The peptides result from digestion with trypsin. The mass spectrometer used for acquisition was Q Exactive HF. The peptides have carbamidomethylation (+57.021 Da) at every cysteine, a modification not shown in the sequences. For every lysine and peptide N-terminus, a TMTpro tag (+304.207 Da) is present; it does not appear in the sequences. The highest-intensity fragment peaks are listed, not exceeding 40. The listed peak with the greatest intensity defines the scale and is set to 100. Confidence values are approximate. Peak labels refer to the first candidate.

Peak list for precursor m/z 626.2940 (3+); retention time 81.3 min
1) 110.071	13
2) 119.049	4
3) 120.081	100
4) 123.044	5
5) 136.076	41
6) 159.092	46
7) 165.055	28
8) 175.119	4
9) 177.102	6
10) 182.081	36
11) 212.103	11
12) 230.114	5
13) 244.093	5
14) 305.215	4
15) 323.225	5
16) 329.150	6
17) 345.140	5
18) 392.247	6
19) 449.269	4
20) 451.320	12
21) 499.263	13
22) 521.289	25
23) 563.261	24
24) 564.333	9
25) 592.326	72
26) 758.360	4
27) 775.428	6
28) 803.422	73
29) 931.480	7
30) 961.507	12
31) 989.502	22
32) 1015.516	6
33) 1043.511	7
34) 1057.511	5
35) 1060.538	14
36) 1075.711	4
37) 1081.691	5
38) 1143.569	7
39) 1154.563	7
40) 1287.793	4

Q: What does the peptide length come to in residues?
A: 14 amino acid residues.

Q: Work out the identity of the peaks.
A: 182.081 is y1+ | 329.150 is y2+ | 392.247 is b1+ | 521.289 is b2+ | 592.326 is b3+ | 803.422 is b5+ | 989.502 is b6+ | 1060.538 is b7+ | 1043.511 is b7-NH3+ | 1143.569 is b8-H2O+ | 564.333 is a3+ | 775.428 is a5+ | 961.507 is a6+ | 212.103 is internal-PN | 230.114 is internal-TQ | 244.093 is internal-QD | 345.140 is internal-TQD | 120.081 is Imm-F | 136.076 is Imm-Y | 159.092 is Imm-W | 305.215 is cleaved tag

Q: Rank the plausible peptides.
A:
1. SEAPNWATQDSGFY, secure, 99%

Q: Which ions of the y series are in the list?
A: y1 and y2.